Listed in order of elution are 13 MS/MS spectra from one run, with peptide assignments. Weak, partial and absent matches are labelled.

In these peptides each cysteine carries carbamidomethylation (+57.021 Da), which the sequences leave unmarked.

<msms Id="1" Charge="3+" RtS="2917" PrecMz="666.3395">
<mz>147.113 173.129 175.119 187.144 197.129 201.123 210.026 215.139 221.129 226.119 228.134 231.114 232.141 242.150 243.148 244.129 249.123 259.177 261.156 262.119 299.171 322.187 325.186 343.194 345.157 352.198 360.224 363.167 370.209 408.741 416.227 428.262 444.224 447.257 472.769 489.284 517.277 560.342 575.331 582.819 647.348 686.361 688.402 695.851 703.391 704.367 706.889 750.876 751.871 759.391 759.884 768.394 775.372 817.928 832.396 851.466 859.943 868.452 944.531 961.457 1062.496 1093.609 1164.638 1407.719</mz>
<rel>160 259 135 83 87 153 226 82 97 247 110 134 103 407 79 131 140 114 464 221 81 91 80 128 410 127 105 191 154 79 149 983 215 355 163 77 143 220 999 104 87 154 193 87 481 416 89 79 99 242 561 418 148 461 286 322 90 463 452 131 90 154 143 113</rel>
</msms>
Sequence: GGFTVQNEANKYQISVNK - confident, 99%
PTMs: none; Elemental formula: C87H137N25O29; Calculated mass: 1996.0014 Da; Share of listed intensity explained: 55%; Protein: Fibrinogen beta chain (FGB, P02675); Residues: 357-374
Marked peaks:
147.11 y1+
173.13 int(TV-CO)
201.12 int(TV)
221.13 int(FT-CO)
228.13 int(VQ)
231.11 int(FT-H2O)
242.15 int(QI)
244.13 y2-NH3+
249.12 int(FT)
261.16 y2+
262.12 b3+
343.19 y3-NH3+
345.16 b4-H2O+
360.22 y3+
363.17 b4+
444.22 b5-H2O+
447.26 y4+
560.34 y5+
582.82 y10++
647.35 y11++
688.40 y6+
695.85 y12-NH3++
704.37 y12++
759.39 y13-H2O++
759.88 y13-NH3++
768.39 y13++
817.93 y14++
851.47 y7+
868.45 y15++
1093.61 y9+
1164.64 y10+
1407.72 y12+

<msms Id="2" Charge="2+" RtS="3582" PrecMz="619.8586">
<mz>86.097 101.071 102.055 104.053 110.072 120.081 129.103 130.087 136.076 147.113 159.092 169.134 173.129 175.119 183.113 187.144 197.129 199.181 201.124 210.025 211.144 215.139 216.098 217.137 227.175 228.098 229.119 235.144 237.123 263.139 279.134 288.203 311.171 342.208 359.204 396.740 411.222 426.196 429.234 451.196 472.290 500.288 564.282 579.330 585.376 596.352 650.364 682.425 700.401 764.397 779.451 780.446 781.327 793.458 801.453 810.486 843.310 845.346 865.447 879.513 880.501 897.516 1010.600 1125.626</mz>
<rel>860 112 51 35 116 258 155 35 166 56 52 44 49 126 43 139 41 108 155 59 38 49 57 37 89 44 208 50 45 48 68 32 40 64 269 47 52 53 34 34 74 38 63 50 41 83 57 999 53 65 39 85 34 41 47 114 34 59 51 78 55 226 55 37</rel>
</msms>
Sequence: LDLSQPLLPSR - confident, 99%
PTMs: none; Elemental formula: C55H95N15O17; Calculated mass: 1237.7030 Da; Share of listed intensity explained: 59%; Protein: Complement component C1q receptor (CD93, Q9NPY3); Residues: 146-156
Marked peaks:
86.10 immonium L/I
101.07 immonium Q
175.12 y1+
199.18 int(LL-CO)
201.12 a2+
211.14 int(PL)
216.10 int(SQ)
227.18 int(LL)
229.12 b2+
359.20 y3+
396.74 y7-H2O++
411.22 b4-H2O+
429.23 b4+
472.29 y4+
585.38 y5+
682.43 y6+
793.46 y7-NH3+
810.49 y7+
879.51 y8-H2O+
897.52 y8+
1010.60 y9+
1125.63 y10+

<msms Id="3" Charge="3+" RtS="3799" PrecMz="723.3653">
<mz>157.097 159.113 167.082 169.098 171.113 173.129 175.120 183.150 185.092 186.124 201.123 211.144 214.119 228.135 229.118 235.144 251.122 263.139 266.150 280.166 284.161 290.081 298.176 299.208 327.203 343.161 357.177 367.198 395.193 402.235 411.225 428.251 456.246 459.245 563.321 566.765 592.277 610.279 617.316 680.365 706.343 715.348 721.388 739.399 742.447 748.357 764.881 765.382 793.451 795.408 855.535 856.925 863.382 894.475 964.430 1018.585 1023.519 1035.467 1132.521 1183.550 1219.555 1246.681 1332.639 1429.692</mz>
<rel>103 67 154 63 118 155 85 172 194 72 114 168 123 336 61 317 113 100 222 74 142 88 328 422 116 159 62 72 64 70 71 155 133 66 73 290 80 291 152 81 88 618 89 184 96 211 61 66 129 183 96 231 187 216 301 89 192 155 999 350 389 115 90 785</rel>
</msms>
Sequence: LGGVEPSVPLSPATN[Deamidated]MSAHFR - confident, 99%
PTMs: deamidation on N15; Elemental formula: C95H150N26O30S; Calculated mass: 2167.0732 Da; Share of listed intensity explained: 77%; Protein: Basement membrane-specific heparan sulfate proteoglycan core protein (HSPG2, P98160); Residues: 4054-4074
Marked peaks:
157.10 int(GV)
167.08 int(PS-H2O)
169.10 int(PA)
171.11 b2+
173.13 int(LS-CO)
175.12 y1+
183.15 int(PL-CO)
185.09 int(PS)
201.12 int(LS)
211.14 int(PL)
214.12 int(GGV)
228.14 b3+
229.12 int(VE)
266.15 int(PSV-H2O)
280.17 int(PLS-H2O)
284.16 int(PSV)
298.18 int(PLS)
299.21 a4+
327.20 b4+
343.16 int(GGVE)
357.18 int(SPAT)
428.25 a5+
456.25 b5+
459.25 y3+
566.77 y10++
610.28 y11++
617.32 y5+
706.34 y13-H2O++
715.35 y13++
721.39 b8-H2O+
739.40 b8+
748.36 y6+
764.88 y14++
765.38 y14++ M+1
856.93 y16++
863.38 y7+
964.43 y8+
1035.47 y9+
1132.52 y10+
1219.56 y11+
1332.64 y12+
1429.69 y13+

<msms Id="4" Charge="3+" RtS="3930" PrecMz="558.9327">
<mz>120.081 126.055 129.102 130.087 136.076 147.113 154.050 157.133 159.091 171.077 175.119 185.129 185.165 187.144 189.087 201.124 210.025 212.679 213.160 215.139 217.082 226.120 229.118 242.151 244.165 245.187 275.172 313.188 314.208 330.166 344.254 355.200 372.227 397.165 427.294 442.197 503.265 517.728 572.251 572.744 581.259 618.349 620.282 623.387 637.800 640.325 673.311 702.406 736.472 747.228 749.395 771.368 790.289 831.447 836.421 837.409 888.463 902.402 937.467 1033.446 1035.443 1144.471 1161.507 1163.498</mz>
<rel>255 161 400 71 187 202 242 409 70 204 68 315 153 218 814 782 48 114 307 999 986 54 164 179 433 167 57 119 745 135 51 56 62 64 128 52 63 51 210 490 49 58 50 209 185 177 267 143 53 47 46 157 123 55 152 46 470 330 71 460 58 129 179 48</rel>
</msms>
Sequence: SEIAIQMMMHMQPK - confident, 99%
PTMs: none; Elemental formula: C70H119N19O20S4; Calculated mass: 1673.7762 Da; Share of listed intensity explained: 42%; Protein: Prosaposin (PSAP, P07602); Residues: 249-262
Marked peaks:
129.10 y1-H2O+
130.09 y1-NH3+
147.11 y1+
189.09 a2+
217.08 b2+
244.17 y2+
313.19 int(AIQ)
330.17 b3+
355.20 y3-NH3+
372.23 y3+
397.17 int(HMQ)
503.27 y4+
572.74 y9-NH3++
581.26 y9++
637.80 y10++
640.33 y5+
673.31 y11++
771.37 y6+
902.40 y7+
1033.45 y8+
1144.47 y9-NH3+
1161.51 y9+

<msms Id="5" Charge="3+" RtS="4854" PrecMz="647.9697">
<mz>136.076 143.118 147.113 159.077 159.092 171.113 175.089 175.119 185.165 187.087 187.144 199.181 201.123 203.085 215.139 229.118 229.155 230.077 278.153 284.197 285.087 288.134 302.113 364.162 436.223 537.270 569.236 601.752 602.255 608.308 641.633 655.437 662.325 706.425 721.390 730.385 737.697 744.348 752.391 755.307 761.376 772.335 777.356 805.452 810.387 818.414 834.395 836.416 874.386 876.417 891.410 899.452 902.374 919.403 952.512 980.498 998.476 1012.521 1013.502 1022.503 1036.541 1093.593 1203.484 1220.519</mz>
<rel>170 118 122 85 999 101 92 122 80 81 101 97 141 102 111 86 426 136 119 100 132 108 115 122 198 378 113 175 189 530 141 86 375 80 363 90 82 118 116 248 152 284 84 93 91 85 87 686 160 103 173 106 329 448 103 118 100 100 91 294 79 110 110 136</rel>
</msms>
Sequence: QGDREWFWDLATGTMK picked at isotope +1 - probable, 90%
PTMs: none; Elemental formula: C87H125N23O26S; Calculated mass: 1939.8887 Da; Share of listed intensity explained: 58%; Protein: Hemopexin (HPX, P02790); Residues: 163-178
Marked peaks:
147.11 y1+
159.08 int(TG)
159.09 immonium W
201.12 int(DL-CO)
229.12 int(DL)
278.15 y2+
302.11 int(WD)
436.22 y4+
537.27 y5+
569.24 b5-NH3+
601.75 b9-H2O++
602.26 b9-H2O++ M+1
608.31 y6+
641.63 precursor-H2O+++
721.39 y7+
755.31 b6-NH3+
772.34 b6+
818.41 y8-H2O+
836.42 y8+
891.41 a7+
902.37 b7-NH3+
919.40 b7+
1022.50 y9+
1203.48 b9-NH3+
1220.52 b9+

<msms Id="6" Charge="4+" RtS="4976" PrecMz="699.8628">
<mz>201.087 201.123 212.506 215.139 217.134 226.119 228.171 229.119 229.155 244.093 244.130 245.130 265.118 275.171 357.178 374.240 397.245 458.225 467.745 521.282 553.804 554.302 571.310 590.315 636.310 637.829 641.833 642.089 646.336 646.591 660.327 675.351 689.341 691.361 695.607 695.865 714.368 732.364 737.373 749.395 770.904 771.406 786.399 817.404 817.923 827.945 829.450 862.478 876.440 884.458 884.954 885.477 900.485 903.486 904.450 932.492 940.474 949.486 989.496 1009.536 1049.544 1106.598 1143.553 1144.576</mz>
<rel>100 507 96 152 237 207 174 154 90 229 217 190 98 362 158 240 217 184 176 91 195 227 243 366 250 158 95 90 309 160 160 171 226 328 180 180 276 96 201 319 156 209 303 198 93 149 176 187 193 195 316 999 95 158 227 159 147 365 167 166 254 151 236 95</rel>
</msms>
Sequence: VDKDLQSLEDILHQVEN[Deamidated]KTSEVKQ - probable, 95%
PTMs: deamidation on N17; Elemental formula: C119H198N32O45; Calculated mass: 2795.4189 Da; Share of listed intensity explained: 41%; Protein: Fibrinogen gamma chain (FGG, P02679); Residues: 62-85
Marked peaks:
275.17 y2+
357.18 int(DLQ)
374.24 y3+
458.23 b4+
467.75 y8++
571.31 b5+
590.32 y5+
646.34 y22++++
646.59 y22++++ M+1
691.36 y6+
695.61 precursor-NH3++++
714.37 y12++
770.90 y13++
771.41 y13++ M+1
786.40 b7+
817.92 b14++
876.44 y15-NH3++
884.95 y15++
940.47 y16-H2O++
949.49 y16++
989.50 b17++
1049.54 y18++
1143.55 b10+
1144.58 y10-H2O+

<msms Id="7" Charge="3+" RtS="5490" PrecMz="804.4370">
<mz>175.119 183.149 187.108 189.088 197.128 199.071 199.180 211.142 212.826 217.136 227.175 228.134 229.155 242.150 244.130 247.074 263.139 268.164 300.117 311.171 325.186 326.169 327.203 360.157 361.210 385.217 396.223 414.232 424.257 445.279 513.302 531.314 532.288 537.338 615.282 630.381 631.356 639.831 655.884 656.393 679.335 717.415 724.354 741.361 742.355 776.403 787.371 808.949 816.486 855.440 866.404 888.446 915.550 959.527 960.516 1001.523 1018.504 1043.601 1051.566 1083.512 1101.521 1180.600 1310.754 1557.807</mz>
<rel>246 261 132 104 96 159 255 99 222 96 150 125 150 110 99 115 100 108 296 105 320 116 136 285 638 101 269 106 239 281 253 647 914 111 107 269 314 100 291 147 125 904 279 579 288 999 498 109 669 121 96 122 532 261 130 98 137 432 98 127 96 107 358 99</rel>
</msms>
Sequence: DTTPLNVLCSPGIQVVSVGIKDV - probable, 90%
PTMs: only the fixed ones; Elemental formula: C105H179N27O35S; Calculated mass: 2410.2778 Da; Share of listed intensity explained: 47%; Protein: Collagen alpha-1(VI) chain (COL6A1, P12109); Residues: 737-759
Marked peaks:
189.09 a2+
199.07 b2-H2O+
244.13 int(SVG)
268.16 int(PGI)
300.12 b3-H2O+
325.19 int(PLN)
327.20 int(LNV)
361.21 y3+
396.22 int(PGIQ)
414.23 int(QVVS)
424.26 int(PLNV)
513.30 y5-H2O+
531.31 y5+
537.34 int(PLNVL)
630.38 y6+
655.88 y13++
717.42 y7+
724.35 b7-NH3+
816.49 y8+
915.55 y9+
1043.60 y10+
1083.51 b10-H2O+
1101.52 b10+
1310.75 y13+
1557.81 y15+

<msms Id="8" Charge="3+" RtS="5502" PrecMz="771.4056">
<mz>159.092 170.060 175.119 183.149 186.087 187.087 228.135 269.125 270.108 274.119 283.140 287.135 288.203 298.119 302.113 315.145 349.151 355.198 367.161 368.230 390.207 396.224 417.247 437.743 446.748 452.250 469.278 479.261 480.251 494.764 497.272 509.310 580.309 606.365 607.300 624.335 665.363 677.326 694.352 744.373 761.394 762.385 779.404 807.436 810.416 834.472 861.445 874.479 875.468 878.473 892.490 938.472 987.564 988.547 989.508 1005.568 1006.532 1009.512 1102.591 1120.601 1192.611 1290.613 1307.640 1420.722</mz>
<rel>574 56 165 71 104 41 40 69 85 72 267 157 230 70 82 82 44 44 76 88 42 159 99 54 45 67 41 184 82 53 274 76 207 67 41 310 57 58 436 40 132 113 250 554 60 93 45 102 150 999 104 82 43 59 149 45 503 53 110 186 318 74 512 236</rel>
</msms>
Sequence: QGTPLPANILDWQALNYEIR - confident, 99%
PTMs: none; Elemental formula: C105H162N28O31; Calculated mass: 2311.1961 Da; Share of listed intensity explained: 90%; Protein: Serum amyloid P-component (APCS, P02743); Residues: 193-212
Marked peaks:
159.09 immonium W
175.12 y1+
186.09 b2+
228.14 int(NI)
269.13 b3-H2O+
270.11 b3-NH3+
274.12 int(DW-CO)
283.14 int(PAN)
287.14 b3+
288.20 y2+
302.11 int(DW)
315.15 int(WQ)
367.16 b4-NH3+
396.22 int(LPAN)
417.25 y3+
469.28 a5+
479.26 b5-H2O+
480.25 b5-NH3+
494.76 y8-H2O++
497.27 b5+
509.31 int(PANIL)
580.31 y4+
606.37 int(PLPANI)
624.34 int(PANILD)
665.36 b7+
677.33 y5-NH3+
694.35 y5+
761.39 b8-H2O+
762.39 b8-NH3+
779.40 b8+
807.44 y6+
861.45 y7-NH3+
874.48 b9-H2O+
875.47 b9-NH3+
878.47 y7+
892.49 b9+
987.56 b10-H2O+
988.55 b10-NH3+
989.51 y8-NH3+
1005.57 b10+
1006.53 y8+
1102.59 b11-H2O+
1120.60 b11+
1192.61 y9+
1290.61 y10-NH3+
1307.64 y10+
1420.72 y11+

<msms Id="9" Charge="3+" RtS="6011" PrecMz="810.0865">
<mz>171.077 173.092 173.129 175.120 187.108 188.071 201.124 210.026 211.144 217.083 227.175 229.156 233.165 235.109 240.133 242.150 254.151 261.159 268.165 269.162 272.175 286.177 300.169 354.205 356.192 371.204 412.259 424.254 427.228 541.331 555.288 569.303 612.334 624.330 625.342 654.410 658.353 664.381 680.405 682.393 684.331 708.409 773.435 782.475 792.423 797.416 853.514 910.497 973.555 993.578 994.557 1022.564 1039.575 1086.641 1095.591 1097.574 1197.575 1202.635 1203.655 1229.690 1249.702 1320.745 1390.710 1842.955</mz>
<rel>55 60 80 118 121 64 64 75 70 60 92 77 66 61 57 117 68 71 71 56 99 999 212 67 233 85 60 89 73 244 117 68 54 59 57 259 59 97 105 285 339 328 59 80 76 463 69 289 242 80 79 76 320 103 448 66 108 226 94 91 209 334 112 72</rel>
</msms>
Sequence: KEAVLIQAGEYMGQLLEQASLH - confident, 99%
PTMs: none; Elemental formula: C107H174N28O34S; Calculated mass: 2427.2468 Da; Share of listed intensity explained: 38%; Protein: Coagulation factor XIII A chain (F13A1, P00488); Residues: 585-606
Marked peaks:
240.13 b2-H2O+
269.16 y2+
356.19 y3+
427.23 y4+
541.33 b5+
555.29 y5+
654.41 b6+
684.33 y6+
782.48 b7+
797.42 y7+
853.51 b8+
910.50 y8+
1022.56 b10-NH3+
1039.58 b10+
1095.59 y10+
1202.64 b11+
1390.71 b13+

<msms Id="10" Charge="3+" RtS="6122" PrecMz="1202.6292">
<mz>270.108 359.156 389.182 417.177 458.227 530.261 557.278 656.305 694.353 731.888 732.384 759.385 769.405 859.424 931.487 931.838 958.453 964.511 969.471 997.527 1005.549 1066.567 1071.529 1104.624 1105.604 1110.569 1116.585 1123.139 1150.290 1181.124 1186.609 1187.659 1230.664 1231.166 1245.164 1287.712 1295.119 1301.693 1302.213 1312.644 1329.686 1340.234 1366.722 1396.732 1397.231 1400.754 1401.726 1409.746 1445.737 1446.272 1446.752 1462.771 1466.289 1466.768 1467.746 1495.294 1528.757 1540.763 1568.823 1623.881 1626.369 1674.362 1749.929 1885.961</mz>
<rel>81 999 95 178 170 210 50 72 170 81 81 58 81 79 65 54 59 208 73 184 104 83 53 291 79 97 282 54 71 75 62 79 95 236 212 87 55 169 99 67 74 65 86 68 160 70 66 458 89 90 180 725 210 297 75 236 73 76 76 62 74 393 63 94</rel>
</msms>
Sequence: ASVPDGFLSELTQQLAQATGKPPQYIAVHVVPDQ picked at isotope +1 - probable, 90%
PTMs: none; Elemental formula: C162H254N42O51; Calculated mass: 3603.8573 Da; Share of listed intensity explained: 56%; Protein: Macrophage migration inhibitory factor (MIF, P14174); Residues: 13-46
Marked peaks:
270.11 int(PDG)
359.16 y3+
389.18 int(PQY)
417.18 int(PDGF)
458.23 y4+
530.26 int(PDGFL)
656.31 b7-H2O+
694.35 y6+
731.89 y13++
732.38 y13++ M+1
1066.57 y20++
1116.59 y31+++
1245.16 y23++
1301.69 y24++
1400.75 y26-H2O++
1409.75 y26++
1445.74 y13-NH3+
1446.75 y13-NH3+ M+1
1462.77 y13+
1466.29 y27++
1568.82 b15-H2O+
1623.88 b31++
1674.36 y31++

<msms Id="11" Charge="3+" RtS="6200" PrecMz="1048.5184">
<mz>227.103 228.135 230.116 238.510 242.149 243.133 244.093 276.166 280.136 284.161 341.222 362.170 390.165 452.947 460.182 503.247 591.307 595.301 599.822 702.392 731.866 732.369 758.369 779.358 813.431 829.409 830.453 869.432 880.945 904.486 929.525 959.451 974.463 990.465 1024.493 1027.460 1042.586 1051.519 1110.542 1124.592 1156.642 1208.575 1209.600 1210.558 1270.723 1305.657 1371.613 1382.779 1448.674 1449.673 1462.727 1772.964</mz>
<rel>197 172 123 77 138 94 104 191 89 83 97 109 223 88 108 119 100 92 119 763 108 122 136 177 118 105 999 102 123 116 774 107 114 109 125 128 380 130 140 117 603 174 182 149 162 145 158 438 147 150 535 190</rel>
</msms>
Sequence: SATQEQIAESYYPEYLIN[Deamidated]LVQGQLQTR - likely, 75% / SATQEQIAESYYPEYLINLVQGQLQTR picked at isotope +1 - unlikely, 15%
Protein: Integrin alpha-5 (ITGA5, P08648); Residues: 235-261
Marked peaks (best match):
227.10 int(PE)
228.14 int(VQ)
230.12 int(TQ)
242.15 int(QI)
276.17 y2+
341.22 int(LVQ)
390.17 int(YPE)
702.39 y6+
758.37 b7+
813.43 y7-NH3+
829.41 b8+
830.45 y7+
929.53 y8+
1027.46 b10-H2O+
1270.72 y11+
1305.66 y22-NH3++
1371.61 b12+
1772.96 y15+

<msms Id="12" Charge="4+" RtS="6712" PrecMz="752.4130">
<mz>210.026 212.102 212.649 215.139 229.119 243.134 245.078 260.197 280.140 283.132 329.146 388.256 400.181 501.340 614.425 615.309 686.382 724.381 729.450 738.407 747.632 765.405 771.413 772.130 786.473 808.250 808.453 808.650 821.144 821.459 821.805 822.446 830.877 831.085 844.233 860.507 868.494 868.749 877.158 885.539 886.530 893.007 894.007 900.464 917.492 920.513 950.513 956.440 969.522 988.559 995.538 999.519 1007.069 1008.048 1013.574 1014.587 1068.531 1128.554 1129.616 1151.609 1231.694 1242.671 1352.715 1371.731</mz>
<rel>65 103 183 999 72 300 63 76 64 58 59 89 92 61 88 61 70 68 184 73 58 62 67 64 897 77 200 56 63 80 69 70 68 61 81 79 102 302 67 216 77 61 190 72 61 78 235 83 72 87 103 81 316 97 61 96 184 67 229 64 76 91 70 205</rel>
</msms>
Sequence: [Carbamyl]-LSAAHTKEILDTALKEIDEVGDLLQLK - confident, 99%
PTMs: carbamylation on the N-terminus; Elemental formula: C132H224N34O45; Calculated mass: 3005.6285 Da; Share of listed intensity explained: 35%; Protein: Serine palmitoyltransferase 2 (SPTLC2, O15270); Residues: 512-538
Marked peaks:
260.20 y2+
280.14 int(AAH)
388.26 y3+
501.34 y4+
614.43 y5+
686.38 y12++
729.45 y6+
786.47 y7+
885.54 y8+
893.01 y16++
950.51 y17++
1007.07 y18++
1014.59 y9+
1129.62 y10+
1371.73 y12+

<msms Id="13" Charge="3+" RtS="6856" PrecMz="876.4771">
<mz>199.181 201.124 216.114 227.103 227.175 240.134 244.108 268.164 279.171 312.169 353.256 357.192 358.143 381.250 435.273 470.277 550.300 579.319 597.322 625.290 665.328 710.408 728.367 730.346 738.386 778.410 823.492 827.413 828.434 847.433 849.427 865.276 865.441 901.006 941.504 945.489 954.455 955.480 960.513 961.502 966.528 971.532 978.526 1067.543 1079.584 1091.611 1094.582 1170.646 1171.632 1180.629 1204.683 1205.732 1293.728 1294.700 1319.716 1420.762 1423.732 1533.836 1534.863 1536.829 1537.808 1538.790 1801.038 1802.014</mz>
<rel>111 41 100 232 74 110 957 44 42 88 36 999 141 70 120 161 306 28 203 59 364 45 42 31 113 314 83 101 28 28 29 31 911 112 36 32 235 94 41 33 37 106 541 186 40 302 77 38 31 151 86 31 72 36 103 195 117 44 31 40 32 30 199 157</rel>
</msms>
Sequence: GWLLPEMPGLITDILLSLDDRFL - confident, 99%
PTMs: none; Elemental formula: C123H195N27O34S; Calculated mass: 2626.4080 Da; Share of listed intensity explained: 78%; Protein: Methanethiol oxidase (SELENBP1, Q13228); Residues: 300-322
Marked peaks:
199.18 int(LL-CO)
201.12 int(LS)
216.11 a2+
227.10 int(PE)
227.18 int(LL)
244.11 b2+
268.16 int(PGL)
279.17 y2+
357.19 b3+
358.14 int(PEM)
381.25 int(PGLI)
435.27 y3+
470.28 b4+
550.30 y4+
597.32 int(PGLITD)
665.33 y5+
778.41 y6+
827.41 b7+
847.43 y7-H2O+
865.44 y7+
901.01 y16++
960.51 y8-H2O+
961.50 y8-NH3+
966.53 y17++
978.53 y8+
1079.58 y19++
1091.61 y9+
1094.58 b10+
1204.68 y10+
1319.72 y11+
1420.76 y12+
1423.73 b13+
1533.84 y13+
1536.83 b14+
1801.04 y16+

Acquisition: Taxon: Homo sapiens. Recorded for this sample: material: lung tissue; clinical group: lung adenocarcinoma tumor; method: nanoLC-MS/MS, Q Exactive Plus, data-dependent, label-free. Fragmentation used: HCD.